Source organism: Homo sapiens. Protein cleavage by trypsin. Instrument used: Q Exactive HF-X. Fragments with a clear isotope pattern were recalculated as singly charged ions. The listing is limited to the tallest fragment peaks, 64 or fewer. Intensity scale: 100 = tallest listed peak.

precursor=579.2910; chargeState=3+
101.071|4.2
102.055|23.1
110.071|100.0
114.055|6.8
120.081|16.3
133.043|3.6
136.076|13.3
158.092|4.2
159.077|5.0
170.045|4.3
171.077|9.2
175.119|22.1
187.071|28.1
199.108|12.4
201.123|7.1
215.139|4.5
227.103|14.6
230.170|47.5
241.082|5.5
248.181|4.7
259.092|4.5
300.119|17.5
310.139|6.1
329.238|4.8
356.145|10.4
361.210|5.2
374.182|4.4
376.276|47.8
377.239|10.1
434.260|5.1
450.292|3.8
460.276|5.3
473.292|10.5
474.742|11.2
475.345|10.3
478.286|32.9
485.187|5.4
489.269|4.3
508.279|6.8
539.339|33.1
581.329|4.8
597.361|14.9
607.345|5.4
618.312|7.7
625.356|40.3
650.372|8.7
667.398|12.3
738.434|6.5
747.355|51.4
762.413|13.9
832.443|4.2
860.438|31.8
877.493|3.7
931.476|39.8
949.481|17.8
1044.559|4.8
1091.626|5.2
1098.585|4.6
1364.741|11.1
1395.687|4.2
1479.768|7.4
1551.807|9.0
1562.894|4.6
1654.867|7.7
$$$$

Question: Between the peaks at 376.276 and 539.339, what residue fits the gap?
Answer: With a residue mass of 163.063, tyrosine (Y) matches the gap of 163.063.

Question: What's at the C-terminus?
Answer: Lysine [K].

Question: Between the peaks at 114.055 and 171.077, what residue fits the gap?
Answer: The interval measures 57.022 and matches glycine (G), residue mass 57.021.

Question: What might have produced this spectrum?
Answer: [Acetyl]-AGELTPEEEAQYK[TMT6plex]
Assignment confidence: 99%

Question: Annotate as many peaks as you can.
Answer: {"y1": 376.276, "intact tag": 230.170, "y2": 539.339, "immonium E": 102.055, "b3": 300.119, "immonium Y": 136.076, "y3": 667.398, "b2": 171.077, "y3-NH3": 650.372, "b1": 114.055, "y4": 738.434, "y4-NH3++": 361.210, "immonium Q": 101.071}

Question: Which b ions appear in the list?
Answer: b1, b2 and b3.

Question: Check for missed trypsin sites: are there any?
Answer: The peptide contains none.

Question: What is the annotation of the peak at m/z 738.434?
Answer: Peak m/z 738.434 -> y4: the last 4 residues (AQYK), charge 1+.

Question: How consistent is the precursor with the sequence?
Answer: We calculate m/z 579.2911, so the error is -0.2 ppm.